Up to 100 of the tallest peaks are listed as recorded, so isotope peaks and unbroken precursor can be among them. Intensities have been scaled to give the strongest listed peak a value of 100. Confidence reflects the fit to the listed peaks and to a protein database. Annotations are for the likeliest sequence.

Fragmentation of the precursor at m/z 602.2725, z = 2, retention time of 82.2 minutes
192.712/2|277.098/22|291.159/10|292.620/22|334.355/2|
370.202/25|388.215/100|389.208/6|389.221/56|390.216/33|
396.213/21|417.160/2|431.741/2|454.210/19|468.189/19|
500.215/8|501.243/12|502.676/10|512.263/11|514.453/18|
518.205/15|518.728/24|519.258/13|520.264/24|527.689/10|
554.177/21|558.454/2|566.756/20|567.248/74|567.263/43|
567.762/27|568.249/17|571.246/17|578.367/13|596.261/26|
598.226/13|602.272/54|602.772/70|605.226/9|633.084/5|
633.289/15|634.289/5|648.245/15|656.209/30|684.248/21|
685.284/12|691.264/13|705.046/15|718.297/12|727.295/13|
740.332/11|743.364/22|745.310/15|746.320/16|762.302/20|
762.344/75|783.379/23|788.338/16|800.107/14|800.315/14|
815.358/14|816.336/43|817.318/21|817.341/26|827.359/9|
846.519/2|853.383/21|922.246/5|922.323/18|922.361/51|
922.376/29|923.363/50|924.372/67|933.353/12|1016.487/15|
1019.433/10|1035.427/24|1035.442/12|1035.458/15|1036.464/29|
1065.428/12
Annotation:
| m/z | ion |
|---|---|
| 370.202 | y4-H2O |
| 388.215 | y4 |
| 389.221 | y4 iso1 |
| 500.215 | int(PLC[Carbamidomethyl]E) |
| 501.243 | y5-H2O |
| 519.258 | y5 |
| 566.756 | y10^2 |
| 571.246 | b5 |
| 745.310 | y7-NH3 |
| 762.344 | y7 |
| 788.338 | a7 |
| 816.336 | b7 |
| 817.341 | b7 iso1 |
| 922.376 | y8 |
| 1035.458 | y9 |
Possible identities:
1. APLC[Carbamidomethyl]ENMPSGK, probability 99%
Modified residues: carbamidomethylation on C4 | Elemental formula: C49H82N14O17S2 | Precursor mass error: -9.9 ppm | Intensity explained: 27% | Cleavages seen: 7 of 10 | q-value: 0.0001 | Residues whose order the peaks leave open: P8-K11

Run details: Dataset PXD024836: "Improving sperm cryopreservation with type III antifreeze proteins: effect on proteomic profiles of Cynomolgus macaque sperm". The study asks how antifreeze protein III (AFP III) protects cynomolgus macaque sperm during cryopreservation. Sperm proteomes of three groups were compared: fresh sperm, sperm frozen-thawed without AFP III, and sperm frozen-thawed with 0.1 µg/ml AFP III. Sample details: organism: Macaca fascicularis; material: sperm. The digest was prepared with trypsin. The mass spectrometer was timsTOF Pro.